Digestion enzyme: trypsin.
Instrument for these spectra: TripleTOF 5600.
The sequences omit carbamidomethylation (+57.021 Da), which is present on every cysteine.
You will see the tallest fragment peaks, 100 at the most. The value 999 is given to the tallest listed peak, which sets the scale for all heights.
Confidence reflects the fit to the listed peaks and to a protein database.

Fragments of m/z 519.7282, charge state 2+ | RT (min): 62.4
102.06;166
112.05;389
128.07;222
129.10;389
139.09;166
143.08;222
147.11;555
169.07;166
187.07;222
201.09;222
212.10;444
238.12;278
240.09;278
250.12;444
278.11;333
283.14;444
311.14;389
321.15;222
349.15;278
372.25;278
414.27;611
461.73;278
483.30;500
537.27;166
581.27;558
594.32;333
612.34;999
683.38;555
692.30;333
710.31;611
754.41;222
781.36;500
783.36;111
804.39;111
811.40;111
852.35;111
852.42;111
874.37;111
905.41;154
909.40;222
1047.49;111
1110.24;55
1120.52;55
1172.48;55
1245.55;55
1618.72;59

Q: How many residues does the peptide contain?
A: Peptide length = 10 residues.

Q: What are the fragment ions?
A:
147.11,y1 +K
414.27,y4 +PAV
581.27,y5 +S[Phospho]
710.31,y6 +E
781.36,y7 +A
909.40,y9 +GA
187.07,b2 +EG
483.30,y5-98
612.34,y6-98
692.30,y6-18
683.38,y7-98
754.41,y8-98
169.07,b2-18
240.09,b3-18
311.14,b4-18
143.08,internal-AA

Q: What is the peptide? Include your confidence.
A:
- EGAAES[Phospho]PAVK (prob. 0.99)

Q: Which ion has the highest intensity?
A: The ion y6-98 gives the peak at m/z 612.34; it corresponds to the last 6 residues (ESPAVK), charge 1+ after loss of phosphoric acid.

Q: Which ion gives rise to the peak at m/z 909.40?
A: The ion y9 gives the peak at m/z 909.40; it corresponds to the last 9 residues (GAAESPAVK), charge 1+.

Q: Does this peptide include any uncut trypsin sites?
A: Missed cleavages: none.

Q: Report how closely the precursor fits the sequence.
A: Error -1.2 ppm vs. calculated m/z 519.7288.